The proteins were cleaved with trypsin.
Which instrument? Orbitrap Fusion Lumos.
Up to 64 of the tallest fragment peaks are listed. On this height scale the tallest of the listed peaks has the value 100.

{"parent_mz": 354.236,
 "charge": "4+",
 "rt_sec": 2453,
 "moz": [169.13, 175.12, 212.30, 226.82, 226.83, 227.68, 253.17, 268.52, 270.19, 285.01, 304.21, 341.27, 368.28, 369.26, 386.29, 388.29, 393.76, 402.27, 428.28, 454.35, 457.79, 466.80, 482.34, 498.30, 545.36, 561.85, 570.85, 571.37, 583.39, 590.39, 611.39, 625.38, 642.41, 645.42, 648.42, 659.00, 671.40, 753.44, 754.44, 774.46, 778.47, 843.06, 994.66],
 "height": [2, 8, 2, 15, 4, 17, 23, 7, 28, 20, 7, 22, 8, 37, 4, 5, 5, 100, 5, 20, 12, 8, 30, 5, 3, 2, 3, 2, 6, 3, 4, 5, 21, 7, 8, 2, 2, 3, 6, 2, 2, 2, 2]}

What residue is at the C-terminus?
Arginine, R.

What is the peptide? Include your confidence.
IRVIEPVK[+304.2071]R [0.99]

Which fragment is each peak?
y1 175.12 | y2²⁺ 304.21 | y4²⁺ 402.27 | y4³⁺ 268.52 | y5²⁺ 466.80 | b2 270.19 | b3 369.26 | b4 482.34 | b5 611.39 | y2-NH3 590.39 | y4-NH3²⁺ 393.76 | y5-H2O²⁺ 457.79 | y8-NH3²⁺ 642.41 | b2-NH3 253.17 | a3 341.27 | a4 454.35 | a5 583.39 | internal-RVIE 498.30

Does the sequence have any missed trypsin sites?
missed=2; after R2 and K8.